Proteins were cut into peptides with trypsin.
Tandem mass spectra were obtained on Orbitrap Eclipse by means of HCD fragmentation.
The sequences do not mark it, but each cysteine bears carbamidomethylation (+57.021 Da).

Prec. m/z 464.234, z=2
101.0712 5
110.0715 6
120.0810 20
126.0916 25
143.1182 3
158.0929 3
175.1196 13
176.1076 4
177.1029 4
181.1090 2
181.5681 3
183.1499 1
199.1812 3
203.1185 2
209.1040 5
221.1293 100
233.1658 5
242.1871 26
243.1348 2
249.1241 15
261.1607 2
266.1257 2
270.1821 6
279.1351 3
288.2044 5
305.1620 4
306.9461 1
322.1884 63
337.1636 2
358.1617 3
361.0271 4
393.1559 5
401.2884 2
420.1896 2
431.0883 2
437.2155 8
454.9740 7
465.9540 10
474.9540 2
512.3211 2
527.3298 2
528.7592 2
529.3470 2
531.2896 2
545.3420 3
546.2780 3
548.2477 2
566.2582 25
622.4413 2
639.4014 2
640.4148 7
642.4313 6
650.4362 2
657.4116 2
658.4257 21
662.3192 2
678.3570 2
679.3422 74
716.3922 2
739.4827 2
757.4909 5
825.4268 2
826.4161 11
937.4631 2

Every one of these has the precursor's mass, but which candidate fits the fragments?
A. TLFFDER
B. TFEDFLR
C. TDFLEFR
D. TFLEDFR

Candidate D, TFLEDFR.

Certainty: 0.99
Peak annotations:
F immonium 120.0810
y1-NH3+ 158.0929
y1+ 175.1196
a2+ 221.1293
int(FL-CO) 233.1658
int(LE) 243.1348
b2+ 249.1241
int(FL) 261.1607
y2-NH3+ 305.1620
y2+ 322.1884
int(LED) 358.1617
y3-NH3+ 420.1896
y3+ 437.2155
y4-H2O+ 548.2477
y4+ 566.2582
y5-NH3+ 662.3192
y5+ 679.3422
y6+ 826.4161